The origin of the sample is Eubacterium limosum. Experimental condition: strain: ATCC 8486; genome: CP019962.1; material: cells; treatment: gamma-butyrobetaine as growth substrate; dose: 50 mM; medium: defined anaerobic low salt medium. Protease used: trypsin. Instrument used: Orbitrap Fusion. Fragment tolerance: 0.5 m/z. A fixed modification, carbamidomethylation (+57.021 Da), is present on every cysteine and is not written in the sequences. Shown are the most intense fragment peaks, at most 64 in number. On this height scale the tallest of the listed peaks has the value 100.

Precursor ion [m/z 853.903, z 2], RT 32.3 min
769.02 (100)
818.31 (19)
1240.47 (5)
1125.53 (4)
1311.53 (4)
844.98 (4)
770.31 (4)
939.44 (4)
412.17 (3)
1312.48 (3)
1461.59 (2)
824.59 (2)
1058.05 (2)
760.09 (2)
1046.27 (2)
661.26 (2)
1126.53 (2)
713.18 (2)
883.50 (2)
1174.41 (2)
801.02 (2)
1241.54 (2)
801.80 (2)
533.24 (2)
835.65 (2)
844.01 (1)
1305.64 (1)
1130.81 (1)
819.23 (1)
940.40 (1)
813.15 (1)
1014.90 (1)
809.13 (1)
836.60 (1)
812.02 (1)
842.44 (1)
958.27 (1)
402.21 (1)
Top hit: GLPGAADWDYQMGVAR
Confidence: 99%
Bonds covered: 7 of 15
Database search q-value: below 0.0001
Explained peaks: 824.59 y_7+ | 939.44 y_8+ | 1125.53 y_9+ | 1240.47 y_10+ | 1311.53 y_11+ | 769.02 y_14++ | 1461.59 b_14+ | 844.98 precursor-H2O++ | 940.40 y_8+ iso1 | 1126.53 y_9+ iso1 | 1241.54 y_10+ iso1 | 1312.48 y_11+ iso1